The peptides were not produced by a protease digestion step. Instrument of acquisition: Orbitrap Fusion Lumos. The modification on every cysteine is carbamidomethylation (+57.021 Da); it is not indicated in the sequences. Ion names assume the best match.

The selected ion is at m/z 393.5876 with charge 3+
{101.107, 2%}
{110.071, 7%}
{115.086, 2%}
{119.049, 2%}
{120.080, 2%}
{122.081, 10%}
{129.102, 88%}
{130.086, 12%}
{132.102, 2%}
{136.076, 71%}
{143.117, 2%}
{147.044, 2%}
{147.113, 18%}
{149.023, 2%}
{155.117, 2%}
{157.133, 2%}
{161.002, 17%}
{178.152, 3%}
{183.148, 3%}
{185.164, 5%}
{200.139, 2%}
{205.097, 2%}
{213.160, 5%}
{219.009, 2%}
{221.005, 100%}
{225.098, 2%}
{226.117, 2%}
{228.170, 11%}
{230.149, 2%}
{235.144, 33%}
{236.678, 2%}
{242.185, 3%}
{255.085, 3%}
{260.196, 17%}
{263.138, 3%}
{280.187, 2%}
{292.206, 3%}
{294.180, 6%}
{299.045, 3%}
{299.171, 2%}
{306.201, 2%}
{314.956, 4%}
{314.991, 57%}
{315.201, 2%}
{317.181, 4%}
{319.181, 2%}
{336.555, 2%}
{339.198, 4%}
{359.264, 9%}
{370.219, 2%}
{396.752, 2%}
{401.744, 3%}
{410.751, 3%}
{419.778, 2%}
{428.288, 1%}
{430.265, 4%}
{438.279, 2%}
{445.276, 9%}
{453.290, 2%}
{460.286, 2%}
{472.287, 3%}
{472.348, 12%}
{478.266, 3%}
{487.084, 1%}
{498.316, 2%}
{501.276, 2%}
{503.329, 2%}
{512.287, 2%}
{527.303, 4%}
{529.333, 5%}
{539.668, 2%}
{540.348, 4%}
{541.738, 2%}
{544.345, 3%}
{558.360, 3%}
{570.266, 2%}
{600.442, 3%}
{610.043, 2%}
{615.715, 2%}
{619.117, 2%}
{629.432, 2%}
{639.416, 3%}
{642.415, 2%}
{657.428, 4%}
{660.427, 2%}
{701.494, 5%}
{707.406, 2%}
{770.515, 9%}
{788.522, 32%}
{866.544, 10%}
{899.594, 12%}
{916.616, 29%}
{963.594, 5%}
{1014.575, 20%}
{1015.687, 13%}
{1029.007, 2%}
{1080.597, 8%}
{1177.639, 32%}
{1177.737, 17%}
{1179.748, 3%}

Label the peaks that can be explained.
y1 +K (147.113) | y2 +L (260.196) | y3 +V (359.264) | y4 +L (472.348) | y4++ (236.678) | y5 +K (600.442) | y6 +T (701.494) | y7 +S (788.522) | y8 +K (916.616) | y9 +V (1015.687) | b2 +YV (263.138) | b4 +KS (478.266) | b6 +TK (707.406) | b7++ +L (410.751) | b8++ +V (460.286) | y1-H2O (129.102) | y1-NH3 (130.086) | y2-H2O (242.185) | y7-H2O (770.515) | y8-NH3 (899.594) | b7-H2O++ (401.744) | a2 (235.144) | KST-H2O internal (299.171) | VKS internal (315.201) | KST internal (317.181) | STKL internal (430.265) | KSTK internal (445.276) | K immonium (101.107) | Y immonium (136.076)

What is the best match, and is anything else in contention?
YVKSTKLVLK (high, 99%)